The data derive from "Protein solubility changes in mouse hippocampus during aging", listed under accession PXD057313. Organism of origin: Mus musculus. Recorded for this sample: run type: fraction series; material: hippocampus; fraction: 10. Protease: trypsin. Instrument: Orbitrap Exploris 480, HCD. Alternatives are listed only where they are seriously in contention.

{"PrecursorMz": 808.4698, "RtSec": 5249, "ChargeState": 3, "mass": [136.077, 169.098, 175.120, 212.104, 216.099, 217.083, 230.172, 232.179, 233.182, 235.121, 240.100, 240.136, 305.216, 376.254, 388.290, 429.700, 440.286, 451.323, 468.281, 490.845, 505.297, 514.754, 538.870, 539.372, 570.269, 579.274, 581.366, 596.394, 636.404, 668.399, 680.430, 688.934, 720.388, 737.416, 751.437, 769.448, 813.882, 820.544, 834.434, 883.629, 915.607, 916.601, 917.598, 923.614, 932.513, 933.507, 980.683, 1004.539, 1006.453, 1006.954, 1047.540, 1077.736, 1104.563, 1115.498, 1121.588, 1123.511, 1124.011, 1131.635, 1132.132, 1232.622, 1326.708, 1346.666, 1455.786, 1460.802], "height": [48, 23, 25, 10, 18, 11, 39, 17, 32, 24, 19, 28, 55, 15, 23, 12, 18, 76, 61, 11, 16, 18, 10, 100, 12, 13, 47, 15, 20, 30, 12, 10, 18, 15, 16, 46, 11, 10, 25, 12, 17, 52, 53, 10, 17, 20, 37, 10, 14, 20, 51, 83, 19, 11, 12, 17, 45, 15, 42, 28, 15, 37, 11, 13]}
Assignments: y4++ = 539.372, y4 = 1077.736, y1 = 451.323, b1 = 468.281, cleaved tag = 305.216, b6 = 1047.540, immonium Y = 136.077, b2 = 581.366, b4 = 769.448, b9 = 1346.666, y3 = 980.683, b3 = 668.399, b8 = 1232.622, b7 = 1104.563, a1 = 440.286, b5 = 932.513, b4-H2O = 751.437, y5++ = 596.394, y2 = 883.629, y3++ = 490.845, int NP = 212.104, y7++ = 688.934
Top candidate: [TMTpro]-YLSTYDGQNPPK[TMTpro]K[TMTpro] (prob. 99%)
Calculated monoisotopic mass: 2422.3678 Da; Precursor mass error: +8.2 ppm; Share of listed intensity explained: 49%; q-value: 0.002; Measured neutral mass: 2422.388 Da